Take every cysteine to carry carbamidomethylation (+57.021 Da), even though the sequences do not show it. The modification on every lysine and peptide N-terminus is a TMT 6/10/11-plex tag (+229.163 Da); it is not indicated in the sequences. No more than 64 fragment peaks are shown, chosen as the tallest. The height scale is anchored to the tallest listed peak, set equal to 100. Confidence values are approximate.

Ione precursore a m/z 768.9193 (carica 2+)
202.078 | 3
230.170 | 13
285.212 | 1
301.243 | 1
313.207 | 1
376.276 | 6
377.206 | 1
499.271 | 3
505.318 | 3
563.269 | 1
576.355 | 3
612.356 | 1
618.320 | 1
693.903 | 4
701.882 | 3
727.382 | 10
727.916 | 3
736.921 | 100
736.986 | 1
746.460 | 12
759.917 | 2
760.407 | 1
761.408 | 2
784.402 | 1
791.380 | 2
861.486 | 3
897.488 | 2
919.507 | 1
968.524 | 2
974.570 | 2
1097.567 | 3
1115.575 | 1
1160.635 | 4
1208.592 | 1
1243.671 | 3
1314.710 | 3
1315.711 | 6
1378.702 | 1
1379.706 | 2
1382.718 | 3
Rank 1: M[Oxidation]GELN[Deamidated]GLAEK
Confidence: 99%
PTMs: oxidation on M1 and deamidation on N5; Calculated mass: 1535.8271 Da; Backbone bonds with an ion: 7 of 9; Order taken from the database: G2-E3, G6-L7
Ion assignments: y1 = 376.276, y2 = 505.318, y3 = 576.355, y5 = 746.460, y6 = 861.486, y7 = 974.570, y9 = 1160.635, b1 = 377.206, b3 = 563.269, b5 = 791.380, b3-CH4SO = 499.271, b4-CH4SO = 612.356, b5-CH4SO = 727.382, b6-CH4SO = 784.402, b7-CH4SO = 897.488, b8-CH4SO = 968.524, b9-CH4SO = 1097.567, prec-CH4SO(2+) = 736.921, prec-H2O(2+) = 759.917, prec-NH3(2+) = 760.407, tag ion = 230.170

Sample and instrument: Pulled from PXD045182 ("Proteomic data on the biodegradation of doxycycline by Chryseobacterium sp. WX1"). Source species: Chryseobacterium sp. P567. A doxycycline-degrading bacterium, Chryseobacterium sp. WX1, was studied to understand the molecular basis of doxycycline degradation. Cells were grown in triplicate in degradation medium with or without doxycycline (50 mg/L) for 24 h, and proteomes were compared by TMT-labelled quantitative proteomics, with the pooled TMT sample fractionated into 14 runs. Experimental condition: strain: WX1; material: cells; time: 24 h; medium: doxycycline degradation medium. The protease used was trypsin. Instrument = Orbitrap Exploris 480; fragmentation = HCD.